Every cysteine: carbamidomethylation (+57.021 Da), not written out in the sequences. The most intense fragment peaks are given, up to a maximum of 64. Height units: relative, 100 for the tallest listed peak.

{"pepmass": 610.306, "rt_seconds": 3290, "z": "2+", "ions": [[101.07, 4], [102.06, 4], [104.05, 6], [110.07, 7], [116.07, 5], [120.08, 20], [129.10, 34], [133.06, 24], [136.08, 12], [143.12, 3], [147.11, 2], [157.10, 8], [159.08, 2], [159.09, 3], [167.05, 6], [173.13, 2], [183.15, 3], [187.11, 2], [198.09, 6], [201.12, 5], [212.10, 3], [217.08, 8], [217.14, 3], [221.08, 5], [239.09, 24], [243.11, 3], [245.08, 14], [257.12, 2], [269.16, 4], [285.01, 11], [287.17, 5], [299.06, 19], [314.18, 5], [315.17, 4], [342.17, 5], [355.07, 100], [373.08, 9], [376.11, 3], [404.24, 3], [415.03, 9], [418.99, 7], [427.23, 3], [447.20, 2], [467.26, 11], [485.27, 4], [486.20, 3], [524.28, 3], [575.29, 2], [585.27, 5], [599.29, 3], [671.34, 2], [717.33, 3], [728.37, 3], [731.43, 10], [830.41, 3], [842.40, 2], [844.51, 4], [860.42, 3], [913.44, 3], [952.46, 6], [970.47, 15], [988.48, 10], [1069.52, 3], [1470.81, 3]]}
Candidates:
1. GTGVGLGGFGGAGVGG: 0.90
Theoretical neutral mass: 1218.5993 Da; Explained intensity: 22%; Cleavages seen: 6 of 15; Protein: Keratin, type II cytoskeletal 8 (Krt8, P11679); Residues: 53-68; Species: Mus musculus; Neutral mass: 1218.597 Da
Annotated peaks:
| m/z | ion |
|---|---|
| 133.06 | y2 |
| 120.08 | immonium F |
| 970.47 | b13-H2O |
| 467.26 | b6-H2O |
| 988.48 | b13 |
| 198.09 | b3-H2O |
| 287.17 | a4 |
| 315.17 | b4 |
| 485.27 | b6 |
| 728.37 | b9-H2O |
| 860.42 | b11 |
| 524.28 | b7-H2O |
| 243.11 | int. GGAG |
| 159.08 | b2 |

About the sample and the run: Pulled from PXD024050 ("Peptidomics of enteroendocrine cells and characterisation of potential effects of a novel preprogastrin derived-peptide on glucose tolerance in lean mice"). Species sampled: Mus musculus. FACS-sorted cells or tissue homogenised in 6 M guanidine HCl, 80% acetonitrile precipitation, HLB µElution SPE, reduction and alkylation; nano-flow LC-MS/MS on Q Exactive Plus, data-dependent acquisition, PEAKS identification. Digestion protocol: none (no protease).